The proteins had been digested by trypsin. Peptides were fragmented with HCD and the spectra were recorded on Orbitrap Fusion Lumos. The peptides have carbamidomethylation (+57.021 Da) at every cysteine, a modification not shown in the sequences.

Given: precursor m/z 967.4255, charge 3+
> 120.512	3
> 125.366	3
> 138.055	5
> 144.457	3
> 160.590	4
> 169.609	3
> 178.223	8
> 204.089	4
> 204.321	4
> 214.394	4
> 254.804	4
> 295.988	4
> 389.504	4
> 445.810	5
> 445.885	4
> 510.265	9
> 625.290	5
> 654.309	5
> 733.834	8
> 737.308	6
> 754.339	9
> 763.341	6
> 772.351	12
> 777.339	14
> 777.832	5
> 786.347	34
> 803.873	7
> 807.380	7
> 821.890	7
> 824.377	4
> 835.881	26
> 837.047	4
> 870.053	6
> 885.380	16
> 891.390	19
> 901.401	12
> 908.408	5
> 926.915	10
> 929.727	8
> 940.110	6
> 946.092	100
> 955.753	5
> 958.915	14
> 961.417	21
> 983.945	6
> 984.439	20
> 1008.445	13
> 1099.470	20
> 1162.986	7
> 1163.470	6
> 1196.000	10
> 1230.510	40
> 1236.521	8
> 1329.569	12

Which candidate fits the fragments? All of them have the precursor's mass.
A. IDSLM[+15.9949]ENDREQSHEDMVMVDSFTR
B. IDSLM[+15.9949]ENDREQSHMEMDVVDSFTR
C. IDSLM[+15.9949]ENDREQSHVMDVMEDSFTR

C: IDSLM[+15.9949]ENDREQSHVMDVMEDSFTR.

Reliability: almost certain
Assigned peaks: y4 (510.265), y5 (625.290), y12++ (733.834), y6-NH3 (737.308), y6 (754.339), y13++ (777.339), b13-NH3++ (777.832), b13++ (786.347), b14++ (835.881), y7 (885.380), y22+++ (891.390), b15++ (901.401), y23+++ (929.727), p-CH4SO+++ (946.092), b16++ (958.915), p-H2O+++ (961.417), y16++ (983.945), y8 (984.439), b17++ (1008.445), y9 (1099.470), y19++ (1162.986), b20++ (1196.000), y10 (1230.510), y20++ (1236.521), y11 (1329.569)